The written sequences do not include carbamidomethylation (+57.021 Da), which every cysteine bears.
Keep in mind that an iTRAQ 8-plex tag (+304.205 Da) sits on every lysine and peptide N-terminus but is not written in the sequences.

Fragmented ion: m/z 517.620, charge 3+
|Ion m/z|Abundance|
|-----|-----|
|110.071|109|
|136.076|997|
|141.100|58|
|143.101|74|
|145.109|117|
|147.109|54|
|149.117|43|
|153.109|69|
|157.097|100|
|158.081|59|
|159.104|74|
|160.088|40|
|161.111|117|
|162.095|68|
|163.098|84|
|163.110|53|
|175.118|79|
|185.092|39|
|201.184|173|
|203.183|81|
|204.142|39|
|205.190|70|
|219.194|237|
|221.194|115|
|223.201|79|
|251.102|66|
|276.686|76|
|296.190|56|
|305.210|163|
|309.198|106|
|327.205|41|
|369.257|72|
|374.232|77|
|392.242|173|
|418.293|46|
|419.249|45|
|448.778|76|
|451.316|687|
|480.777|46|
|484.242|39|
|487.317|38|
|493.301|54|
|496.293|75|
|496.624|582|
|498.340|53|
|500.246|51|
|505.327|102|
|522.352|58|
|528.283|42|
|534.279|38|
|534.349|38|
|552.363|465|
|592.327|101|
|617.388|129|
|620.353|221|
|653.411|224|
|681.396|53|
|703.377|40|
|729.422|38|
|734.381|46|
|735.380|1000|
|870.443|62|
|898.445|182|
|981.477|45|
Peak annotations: [(451.32, "y1 +K"), (552.36, "y2 +T"), (276.69, "y2^2"), (653.41, "y3 +T"), (327.21, "y3^2"), (392.24, "b1 +S"), (505.33, "b2 +L"), (620.35, "b3 +D"), (735.38, "b4 +D"), (898.45, "b5 +Y"), (534.35, "y2-18"), (487.32, "b2-18"), (981.48, "b6-18"), (870.44, "a5"), (136.08, "immonium Y"), (305.21, "tag ion")]
Peptide candidates:
* SLDDYTTK [99%]
Mods: only the fixed ones
Molecular formula: C54[13C]14H111N15[15N]2O23
Calculated mass: 1549.8449 Da
Intensity explained: 53%
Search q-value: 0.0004
Protein's organism: Phaeodactylum tricornutum
Neutral mass: 1549.838 Da

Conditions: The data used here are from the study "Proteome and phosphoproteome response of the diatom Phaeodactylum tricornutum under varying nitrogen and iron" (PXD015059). The analysed material came from Phaeodactylum tricornutum. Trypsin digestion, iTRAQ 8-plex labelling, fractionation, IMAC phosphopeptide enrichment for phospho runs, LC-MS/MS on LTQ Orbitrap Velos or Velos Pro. Conditions of this sample: material: cells. The digestion used trypsin. Acquisition instrument: LTQ Orbitrap Velos.